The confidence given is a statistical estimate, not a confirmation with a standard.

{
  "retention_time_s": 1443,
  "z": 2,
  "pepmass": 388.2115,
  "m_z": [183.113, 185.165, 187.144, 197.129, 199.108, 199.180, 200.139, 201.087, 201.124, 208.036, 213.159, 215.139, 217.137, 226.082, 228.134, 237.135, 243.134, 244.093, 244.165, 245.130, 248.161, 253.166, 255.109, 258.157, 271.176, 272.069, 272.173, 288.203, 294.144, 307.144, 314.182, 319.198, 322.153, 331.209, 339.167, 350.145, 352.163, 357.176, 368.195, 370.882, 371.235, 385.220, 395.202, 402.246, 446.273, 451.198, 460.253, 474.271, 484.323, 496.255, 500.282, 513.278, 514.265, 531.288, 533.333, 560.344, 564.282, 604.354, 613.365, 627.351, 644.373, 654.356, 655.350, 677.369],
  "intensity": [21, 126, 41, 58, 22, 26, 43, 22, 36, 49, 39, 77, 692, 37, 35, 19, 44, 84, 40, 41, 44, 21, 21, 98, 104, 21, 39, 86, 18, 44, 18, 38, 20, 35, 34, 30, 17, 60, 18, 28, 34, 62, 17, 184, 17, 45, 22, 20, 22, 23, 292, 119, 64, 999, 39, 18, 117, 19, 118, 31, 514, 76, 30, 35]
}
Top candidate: MLAEVGR - high, 95%
PTMs: none; Elemental formula: C32H58N10O10S; Calculated mass: 774.4058 Da; Matched intensity: 50%; Cleavages seen: 4 of 6; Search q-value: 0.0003; From protein: eEF1A lysine and N-terminal methyltransferase (METTL13, Q8N6R0); Protein positions: 142-148; Taxon: Homo sapiens; Precursor neutral mass: 774.408 Da; Order not shown by the fragments: V5-R7
Marked peaks: 531.288: y5; 217.137: a2; 644.373: y6; 513.278: y5-18; 514.265: y5-17; 357.176: int(AEVG); 245.130: b2; 331.209: y3; 627.351: y6-17; 460.253: y4; 201.087: int(AE); 314.182: y3-17

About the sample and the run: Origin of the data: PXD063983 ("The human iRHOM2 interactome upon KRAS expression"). organism=Homo sapiens. Recorded for this sample: material: cells (anti-HA immunoprecipitate); genotype: HA-iRhom2 wild type; treatment: GFP control; medium: DMEM high glucose with 10% FBS; extract: anti-HA pull-down, on-bead tryptic digest. Protease: trypsin. Instrument: Q Exactive; fragmentation: HCD.